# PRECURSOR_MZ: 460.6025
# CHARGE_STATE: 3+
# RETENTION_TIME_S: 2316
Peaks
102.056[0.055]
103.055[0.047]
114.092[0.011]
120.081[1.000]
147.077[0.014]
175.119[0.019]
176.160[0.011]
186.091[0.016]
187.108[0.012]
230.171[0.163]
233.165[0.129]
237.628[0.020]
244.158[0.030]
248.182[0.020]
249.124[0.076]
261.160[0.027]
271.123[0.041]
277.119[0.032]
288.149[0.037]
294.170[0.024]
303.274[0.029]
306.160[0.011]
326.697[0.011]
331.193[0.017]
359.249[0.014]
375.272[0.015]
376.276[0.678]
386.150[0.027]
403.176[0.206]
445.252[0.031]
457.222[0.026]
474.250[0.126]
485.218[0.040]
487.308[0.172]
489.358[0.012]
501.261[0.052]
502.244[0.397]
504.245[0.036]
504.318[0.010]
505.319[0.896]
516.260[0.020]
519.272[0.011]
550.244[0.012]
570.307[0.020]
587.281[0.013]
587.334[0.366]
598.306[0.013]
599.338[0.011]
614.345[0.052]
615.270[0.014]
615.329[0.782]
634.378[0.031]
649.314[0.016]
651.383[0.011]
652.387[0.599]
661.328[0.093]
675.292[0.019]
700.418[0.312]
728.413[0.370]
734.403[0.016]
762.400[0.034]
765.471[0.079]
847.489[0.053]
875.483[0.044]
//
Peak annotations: y1 +K(tmt) 376.276, y2 +E 505.319, y3 +F 652.387, y3++ 326.697, y4 +L 765.471, b2 +MR 288.149, b3 +D 403.176, b4 +V 502.244, b5 +I 615.329, b6 +L 728.413, b7 +F 875.483, y1-NH3 359.249, y2-H2O 487.308, y2-H2O++ 244.158, y3-H2O 634.378, b2-NH3 271.123, b3-NH3 386.150, b4-NH3 485.218, b5-NH3 598.306, a4 474.250, a5 587.334, a6 700.418, a7 847.489, internal-LF-CO 233.165, internal-FE-CO 249.124, internal-LF 261.160, internal-FE 277.119, E immonium 102.056, F immonium 120.081, whole tag 230.171
Sequences that fit:
* MRDVILFEK(tmt) (very strong, 99%)
Modified residues: a TMT 6/10/11-plex tag on K9
Precursor mass error: +0.8 ppm
Intensity explained: 90%
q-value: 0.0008
Neutral mass: 1378.786 Da
Order taken from the database: M1-R2

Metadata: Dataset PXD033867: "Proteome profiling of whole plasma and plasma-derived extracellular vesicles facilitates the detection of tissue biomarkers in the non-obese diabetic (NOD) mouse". The sample was sourced from Mus musculus. Plasma from pre-diabetic NOD mice (a type 1 diabetes model) was profiled as whole depleted plasma and as plasma-derived extracellular vesicle fractions. The aim was to test whether parallel analysis increases proteome depth and helps find tissue-enriched proteins. Experimental condition: strain: NOD; fraction: HiRIEF fraction 02. Proteolytic enzyme: trypsin. MS instrument: Q Exactive HF | fragmentation: HCD.